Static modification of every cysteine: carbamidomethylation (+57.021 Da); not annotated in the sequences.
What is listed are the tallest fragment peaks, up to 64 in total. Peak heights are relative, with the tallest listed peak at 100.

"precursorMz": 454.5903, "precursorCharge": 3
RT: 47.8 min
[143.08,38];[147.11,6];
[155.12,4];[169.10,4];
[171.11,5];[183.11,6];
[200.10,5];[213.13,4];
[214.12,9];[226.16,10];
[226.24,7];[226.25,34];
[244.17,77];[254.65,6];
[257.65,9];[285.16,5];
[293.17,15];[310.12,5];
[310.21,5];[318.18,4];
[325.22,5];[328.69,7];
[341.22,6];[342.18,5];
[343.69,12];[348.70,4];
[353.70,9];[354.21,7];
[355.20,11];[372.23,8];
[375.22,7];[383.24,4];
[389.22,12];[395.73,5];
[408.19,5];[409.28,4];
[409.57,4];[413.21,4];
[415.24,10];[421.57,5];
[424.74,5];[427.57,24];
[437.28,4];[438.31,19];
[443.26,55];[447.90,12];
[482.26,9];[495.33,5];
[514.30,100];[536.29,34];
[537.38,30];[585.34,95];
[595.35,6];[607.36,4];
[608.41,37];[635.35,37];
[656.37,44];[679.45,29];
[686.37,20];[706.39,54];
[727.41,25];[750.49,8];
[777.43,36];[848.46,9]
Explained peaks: y1 147.11, y2 244.17, y3 372.23, y4 443.26, y5 514.30, y5(2+) 257.65, y6 585.34, y6(2+) 293.17, y7 656.37, y7(2+) 328.69, y8 727.41, b2 310.12, b4 536.29, b5 635.35, b5(2+) 318.18, b6 706.39, b6(2+) 353.70, b7 777.43, b7(2+) 389.22, b8 848.46, b8(2+) 424.74, y2-18 226.16, y3-18 354.21, y3-17 355.20, b3-98 325.22, b4-98 438.31, b5-98 537.38, b6-98 608.41, b7-98 679.45, b8-98 750.49, a5 607.36, AA internal 143.08, VA internal 171.11, AQ internal 200.10, AAA internal 214.12, AAAA internal 285.16, AAAQ internal 342.18, T[Phospho]LI internal 408.19
First choice: KT[Phospho]LIVAAAAAQPK (secure)
Modifications: phosphorylation on T2 | Monoisotopic mass: 1360.7480 Da | Intensity explained: 80% | Cleavages seen: 10 of 12 | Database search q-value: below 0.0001

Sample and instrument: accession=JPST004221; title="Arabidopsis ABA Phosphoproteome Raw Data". In terms of species, the sample is from Arabidopsis thaliana. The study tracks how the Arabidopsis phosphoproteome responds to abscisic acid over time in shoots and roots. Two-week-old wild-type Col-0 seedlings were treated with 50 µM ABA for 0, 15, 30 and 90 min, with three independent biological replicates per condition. Conditions of this sample: strain: Col-0; genotype: wild type; material: shoot; treatment: abscisic acid (ABA); dose: 50 µM; time: 90 min; extract: phosphopeptide enrichment (HAMMOC). Protease for the digest: trypsin. The instrument was Q Exactive, and the fragmentation method was HCD.